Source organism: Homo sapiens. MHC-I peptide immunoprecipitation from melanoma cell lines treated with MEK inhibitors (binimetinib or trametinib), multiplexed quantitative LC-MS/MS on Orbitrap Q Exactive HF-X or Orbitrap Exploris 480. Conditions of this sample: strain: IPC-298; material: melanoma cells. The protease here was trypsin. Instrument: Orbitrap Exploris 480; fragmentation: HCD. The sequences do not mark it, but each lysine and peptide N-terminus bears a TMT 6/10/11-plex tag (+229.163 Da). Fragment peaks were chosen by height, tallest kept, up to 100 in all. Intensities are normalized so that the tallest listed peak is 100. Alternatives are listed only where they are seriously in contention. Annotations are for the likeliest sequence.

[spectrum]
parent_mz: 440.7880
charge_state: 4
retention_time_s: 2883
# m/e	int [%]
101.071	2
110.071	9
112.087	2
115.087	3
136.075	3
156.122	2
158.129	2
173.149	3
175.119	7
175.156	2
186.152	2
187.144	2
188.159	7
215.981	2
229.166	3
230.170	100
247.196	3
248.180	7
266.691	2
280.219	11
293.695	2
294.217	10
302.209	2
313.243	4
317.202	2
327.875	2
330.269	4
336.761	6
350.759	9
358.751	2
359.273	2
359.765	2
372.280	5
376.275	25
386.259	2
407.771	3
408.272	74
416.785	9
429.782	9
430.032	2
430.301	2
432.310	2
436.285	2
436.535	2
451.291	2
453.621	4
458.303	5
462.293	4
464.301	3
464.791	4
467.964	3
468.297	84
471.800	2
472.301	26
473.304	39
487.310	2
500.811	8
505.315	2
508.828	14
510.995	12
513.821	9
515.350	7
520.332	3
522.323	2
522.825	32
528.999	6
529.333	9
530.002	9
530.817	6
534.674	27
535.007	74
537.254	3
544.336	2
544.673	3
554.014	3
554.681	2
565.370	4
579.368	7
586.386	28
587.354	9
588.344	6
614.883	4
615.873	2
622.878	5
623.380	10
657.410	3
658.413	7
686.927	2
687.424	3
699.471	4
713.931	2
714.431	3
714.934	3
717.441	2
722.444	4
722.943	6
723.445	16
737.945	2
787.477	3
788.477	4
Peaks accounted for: 230.170 [cleaved tag] | 408.272 [b3^2] | 473.304 [y6^2] | 522.825 [b5^2] | 586.386 [y3-17] | 472.301 [b4^2] | 376.275 [y1] | 294.217 [b1^2] | 350.759 [b2^2] | 587.354 [y8^2] | 513.821 [b5-18^2] | 515.350 [y2-17] | 579.368 [b6^2] | 530.817 [y7^2] | 462.293 [b8^3] | 699.471 [y4-17] | 614.883 [b7^2] | 464.791 [y6-17^2] | 464.301 [y6-18^2] | 101.071 [imm(Q)] | 112.087 [imm(R-17)] | 358.751 [y4^2] | 436.535 [p-17^4] | 302.209 [y3^2] | 266.691 [y2^2] | 293.695 [y3-17^2] | 436.285 [p-18^4]
Peptide call: KLDQTIARK - confident, 99%
Calculated mass: 1759.1288 Da
Error: -3.4 ppm
Share of listed intensity explained: 46%
Cleavages seen: 8 of 8
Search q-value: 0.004
Order not shown by the fragments: none